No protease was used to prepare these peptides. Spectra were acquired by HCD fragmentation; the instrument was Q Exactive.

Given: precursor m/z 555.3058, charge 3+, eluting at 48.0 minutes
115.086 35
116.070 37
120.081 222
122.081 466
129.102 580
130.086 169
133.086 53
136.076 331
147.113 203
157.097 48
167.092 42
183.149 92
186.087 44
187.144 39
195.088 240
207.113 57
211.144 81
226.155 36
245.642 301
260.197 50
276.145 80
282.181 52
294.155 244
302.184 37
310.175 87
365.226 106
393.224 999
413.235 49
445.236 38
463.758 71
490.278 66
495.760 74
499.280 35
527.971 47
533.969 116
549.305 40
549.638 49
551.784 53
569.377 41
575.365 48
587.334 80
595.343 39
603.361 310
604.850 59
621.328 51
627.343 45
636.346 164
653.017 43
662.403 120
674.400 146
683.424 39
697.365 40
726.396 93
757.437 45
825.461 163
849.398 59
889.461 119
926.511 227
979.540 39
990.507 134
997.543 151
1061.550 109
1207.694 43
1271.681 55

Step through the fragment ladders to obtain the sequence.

With a charge of 3+, the precursor at m/z 555.3058 amounts to 1662.896 Da as a neutral molecule.

For the y series, read from the C-terminus and start from water plus a proton (19.018):
y1 147.113: +128.095 = K
y2 310.175: +163.062 = Y
y 726.396: +416.221 = unidentified residues
y 889.461: +163.065 = Y
y 990.507: +101.046 = T
y 1061.550: +71.043 = A
y 1271.681: +210.131 = a gap that may be L/I + P (this step gives no order)
MH+ - last y ion: 392.22 = unidentified residues

b ladder, read from the N-terminal end, beginning with a proton (1.007):
b2 195.088: +194.081 = a gap that may be G + H (this step gives no order)
b3 294.155: +99.067 = V
b4 393.224: +99.069 = V
b5 490.278: +97.054 = P
b6 603.361: +113.083 = L/I
b7 674.400: +71.039 = A

What the steps support is (194.081 Da)VVPLATY(416.221 Da)YK; they leave the rest open. L = Leu or Ile.

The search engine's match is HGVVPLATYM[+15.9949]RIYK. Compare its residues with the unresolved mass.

194.081: HG, 194.080 by calculation
416.221: M[+15.9949]RI, 416.221 by calculation
The peptide's calculated mass is 1662.892 Da.

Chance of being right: 99%
Fragment matches: b4 393.224, y1-H2O 129.102, imm. Y 136.076, b6 603.361, b5++ 245.642, b3 294.155, b2 195.088, y7-CH4SO 926.511, y1 147.113, y1-NH3 130.086, y10++ 636.346, y6-CH4SO 825.461, y8-CH4SO 997.543, b7 674.400, y7 990.507, y5-CH4SO 662.403, y6 889.461, parent-CH4SO+++ 533.969, y8 1061.550, y5 726.396, PL-CO internal 183.149, y2 310.175, PL internal 211.144, b3-H2O 276.145, y7++ 495.760, y7-CH4SO++ 463.758, b5 490.278, y10 1271.681, PLA internal 282.181, b11++ 621.328, y6-CH4SO++ 413.235, parent-H2O+++ isotope 549.638, a6 575.365, GV internal 157.097, y10-H2O++ 627.343, b8-H2O 757.437, a2 167.092, parent-H2O+++ 549.305, y6++ 445.236, b6++ 302.184